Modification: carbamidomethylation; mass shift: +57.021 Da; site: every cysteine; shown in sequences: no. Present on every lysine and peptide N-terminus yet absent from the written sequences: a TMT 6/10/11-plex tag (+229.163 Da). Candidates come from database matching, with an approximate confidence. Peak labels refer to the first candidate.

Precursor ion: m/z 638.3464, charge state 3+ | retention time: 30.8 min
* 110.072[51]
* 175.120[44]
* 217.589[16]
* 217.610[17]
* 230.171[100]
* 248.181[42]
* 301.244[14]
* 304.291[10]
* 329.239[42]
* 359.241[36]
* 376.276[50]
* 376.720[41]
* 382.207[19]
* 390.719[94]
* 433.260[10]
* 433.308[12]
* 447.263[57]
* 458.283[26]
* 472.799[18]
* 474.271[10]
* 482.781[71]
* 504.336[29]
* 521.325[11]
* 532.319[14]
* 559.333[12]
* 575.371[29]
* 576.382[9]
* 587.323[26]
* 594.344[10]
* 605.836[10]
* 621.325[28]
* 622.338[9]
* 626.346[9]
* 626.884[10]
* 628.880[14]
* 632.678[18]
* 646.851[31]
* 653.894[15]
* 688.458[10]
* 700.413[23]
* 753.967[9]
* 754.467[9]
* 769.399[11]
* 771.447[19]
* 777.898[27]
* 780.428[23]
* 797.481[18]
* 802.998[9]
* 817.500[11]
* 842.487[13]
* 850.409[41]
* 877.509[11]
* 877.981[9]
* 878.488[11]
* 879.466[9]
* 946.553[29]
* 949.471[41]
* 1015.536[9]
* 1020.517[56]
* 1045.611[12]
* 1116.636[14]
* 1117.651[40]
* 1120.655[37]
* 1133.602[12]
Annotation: [(175.120, "y1"), (359.241, "y3"), (474.271, "y4"), (850.409, "y7"), (949.471, "y8"), (1020.517, "y9"), (1133.602, "y10"), (780.428, "b5"), (390.719, "b5++"), (447.263, "b6++"), (482.781, "b7++"), (532.319, "b8++"), (646.851, "b10++"), (777.898, "b12++"), (626.346, "b4-NH3"), (382.207, "b5-NH3++"), (946.553, "b7-H2O"), (1045.611, "b8-H2O"), (632.678, "p-NH3+++"), (110.072, "Imm-H"), (230.171, "intact tag")]
Proposed sequence: RGEAHLAVNDFDLAR
Conf.: firm
Mods: only the fixed ones | Theoretical neutral mass: 1912.0118 Da | Error: +2.9 ppm | Bonds covered: 8 of 14 | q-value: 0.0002 | Species: Rattus norvegicus | Neutral mass: 1912.017 Da
Probable second peptide in the scan: VEEIAAGK [z=2] - y1 376.276, b2 458.283, y3 504.336, y4 575.371, b3 587.323, y5 688.458, b4 700.413, b5 771.447, y6 817.500, b6 842.487

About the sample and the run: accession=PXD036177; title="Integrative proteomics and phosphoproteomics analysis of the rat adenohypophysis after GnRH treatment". The sample was sourced from Rattus norvegicus. Recorded for this sample: material: adenohypophysis; multiplexed conditions: negative control and GnRH (gonadorelin) treated. Proteins were proteolysed with trypsin. Mass spectrometer: Q Exactive HF. Fragmentation method: HCD.